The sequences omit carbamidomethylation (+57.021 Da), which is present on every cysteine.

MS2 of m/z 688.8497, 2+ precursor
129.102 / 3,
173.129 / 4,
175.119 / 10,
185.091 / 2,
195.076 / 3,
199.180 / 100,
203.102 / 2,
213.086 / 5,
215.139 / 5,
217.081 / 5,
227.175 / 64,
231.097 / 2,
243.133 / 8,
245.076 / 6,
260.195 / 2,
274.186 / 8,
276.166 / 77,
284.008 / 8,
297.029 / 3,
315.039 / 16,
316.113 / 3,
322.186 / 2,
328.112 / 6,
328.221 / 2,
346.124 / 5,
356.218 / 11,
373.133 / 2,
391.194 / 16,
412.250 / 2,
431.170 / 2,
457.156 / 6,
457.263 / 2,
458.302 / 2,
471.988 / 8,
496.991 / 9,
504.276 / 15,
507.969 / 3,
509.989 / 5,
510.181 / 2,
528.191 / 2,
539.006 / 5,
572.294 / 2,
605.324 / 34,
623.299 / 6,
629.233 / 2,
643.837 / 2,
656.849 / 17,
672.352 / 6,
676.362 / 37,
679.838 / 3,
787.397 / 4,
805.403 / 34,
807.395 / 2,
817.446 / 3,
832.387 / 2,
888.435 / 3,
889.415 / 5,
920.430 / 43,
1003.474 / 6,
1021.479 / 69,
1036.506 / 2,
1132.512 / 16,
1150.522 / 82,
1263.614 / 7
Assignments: y1 +R (175.119); y2 +T (276.166); y3 +D (391.194); y4 +L (504.276); y5 +T (605.324); y6 +A (676.362); y7 +E (805.403); y8 +D (920.430); y9 +T (1021.479); y10 +E (1150.522); y11 +L (1263.614); b2 +LL (227.175); b3 +E (356.218); b4 +T (457.263); b5 +D (572.294); y7-18 (787.397); y9-18 (1003.474); y10-18 (1132.512); y11-18^2+ (623.299); a2 (199.180); a3 (328.221); precursor-18^2+ (679.838); internal ET-28 (203.102); internal ET-18 (213.086); internal TL (215.139); internal TD (217.081); internal ET (231.097); internal LE (243.133); internal DE (245.076); internal DEA (316.113); internal ETD-18 (328.112); internal ETD (346.124)
Best hit: LLETDEATLDTR (99%)
Formula: C57H97N15O24 | Theoretical neutral mass: 1375.6831 Da | Precursor error: +1.3 ppm | Species: Homo sapiens | Measured neutral mass: 1375.685 Da | Stretches of unproven order: none

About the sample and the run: The origin of the sample is Homo sapiens. The spectra were recorded with HCD fragmentation.